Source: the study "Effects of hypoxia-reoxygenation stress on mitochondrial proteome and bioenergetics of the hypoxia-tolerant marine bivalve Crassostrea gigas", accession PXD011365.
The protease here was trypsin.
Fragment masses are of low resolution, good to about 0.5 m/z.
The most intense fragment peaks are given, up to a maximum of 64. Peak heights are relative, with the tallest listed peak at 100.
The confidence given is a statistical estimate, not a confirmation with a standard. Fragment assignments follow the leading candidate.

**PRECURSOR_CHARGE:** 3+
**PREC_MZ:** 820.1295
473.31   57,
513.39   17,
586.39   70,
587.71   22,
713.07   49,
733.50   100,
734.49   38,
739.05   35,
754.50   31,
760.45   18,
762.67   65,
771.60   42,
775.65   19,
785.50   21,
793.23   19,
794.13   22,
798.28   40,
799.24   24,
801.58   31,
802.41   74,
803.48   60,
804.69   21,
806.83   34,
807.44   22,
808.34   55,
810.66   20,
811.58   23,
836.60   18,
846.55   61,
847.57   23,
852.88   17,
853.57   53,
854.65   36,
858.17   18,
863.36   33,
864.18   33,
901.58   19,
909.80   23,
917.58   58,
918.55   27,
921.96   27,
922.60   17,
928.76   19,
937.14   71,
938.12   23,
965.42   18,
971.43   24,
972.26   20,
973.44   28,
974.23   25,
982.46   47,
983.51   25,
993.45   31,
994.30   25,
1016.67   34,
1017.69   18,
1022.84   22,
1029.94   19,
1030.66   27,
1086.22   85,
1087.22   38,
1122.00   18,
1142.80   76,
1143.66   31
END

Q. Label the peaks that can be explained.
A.
| m/z | ion |
|---|---|
| 473.31 | y4 |
| 513.39 | b5 |
| 586.39 | y5 |
| 713.07 | b15-H2O++ |
| 733.50 | y6 |
| 734.49 | y6 M+1 |
| 739.05 | y15++ |
| 754.50 | b7 |
| 771.60 | b16++ |
| 806.83 | b17++ |
| 846.55 | y7 |
| 847.57 | y7 M+1 |
| 852.88 | y17++ |
| 853.57 | b8 |
| 854.65 | b8 M+1 |
| 863.36 | b18++ |
| 909.80 | y18++ |
| 917.58 | y8 |
| 918.55 | y8 M+1 |
| 937.14 | b19++ |
| 973.44 | y19++ |
| 993.45 | b20++ |
| 1016.67 | y9 |
| 1017.69 | y9 M+1 |
| 1086.22 | b22++ |
| 1142.80 | b23++ |

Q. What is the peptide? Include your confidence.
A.
1. NTALLQLVEGTGSSAVALFINALR (prob. 99%)

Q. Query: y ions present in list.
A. y4, y5, y6, y7, y8, y9, y15, y17, y18 and y19.

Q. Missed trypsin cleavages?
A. Zero.

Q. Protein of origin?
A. Uncharacterized protein (CGI_10022164, K1QFT4), residues 49 to 72; the same sequence is also encoded elsewhere (other genes: 1).